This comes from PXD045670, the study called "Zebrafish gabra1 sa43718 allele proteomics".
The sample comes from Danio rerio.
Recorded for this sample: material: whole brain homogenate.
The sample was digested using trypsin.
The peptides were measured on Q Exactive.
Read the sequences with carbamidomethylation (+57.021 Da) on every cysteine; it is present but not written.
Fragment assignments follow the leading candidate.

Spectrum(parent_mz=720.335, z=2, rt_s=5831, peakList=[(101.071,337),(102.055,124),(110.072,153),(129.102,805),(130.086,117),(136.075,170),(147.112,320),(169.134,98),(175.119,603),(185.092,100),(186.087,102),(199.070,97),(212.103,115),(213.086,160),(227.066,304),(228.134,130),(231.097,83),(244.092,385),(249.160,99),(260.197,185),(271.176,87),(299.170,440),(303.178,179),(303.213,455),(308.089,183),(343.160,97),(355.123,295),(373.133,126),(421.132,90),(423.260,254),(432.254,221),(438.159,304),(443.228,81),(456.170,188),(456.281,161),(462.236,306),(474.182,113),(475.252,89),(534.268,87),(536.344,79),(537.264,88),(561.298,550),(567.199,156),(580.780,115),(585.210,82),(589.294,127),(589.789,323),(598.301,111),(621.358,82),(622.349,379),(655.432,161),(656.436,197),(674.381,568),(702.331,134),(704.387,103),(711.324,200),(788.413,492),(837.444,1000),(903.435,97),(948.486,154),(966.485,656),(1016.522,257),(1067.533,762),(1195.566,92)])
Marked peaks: y1+ +R 175.119, y2+ +K 303.213, y3+ +E 432.254, y4+ +E 561.298, y5+ +I 674.381, y6+ +Y 837.444, y7+ +E 966.485, y8+ +T 1067.533, y8++ 534.268, y9++ +Q 598.301, b3+ +EDQ 373.133, b4+ +T 474.182, y9-H2O++ 589.294, y9-NH3++ 589.789, b2-H2O+ 227.066, b3-H2O+ 355.123, b4-H2O+ 456.170, b5-H2O+ 585.210, a1+ 102.055, precursor-H2O++ 711.324, internal TE-H2O 213.086, internal TE 231.097, internal DQ 244.092, Imm-Q 101.071, Imm-Y 136.075
Proposed peptide: EDQTEYIEEKR (99%)
Modifications: none | Theoretical neutral mass: 1438.6576 Da | Backbone bonds with an ion: 9 of 10 | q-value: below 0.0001 | Source protein: Heat shock protein HSP 90-beta (hsp90ab1, O57521) | Protein positions: 186-196 | Species: Danio rerio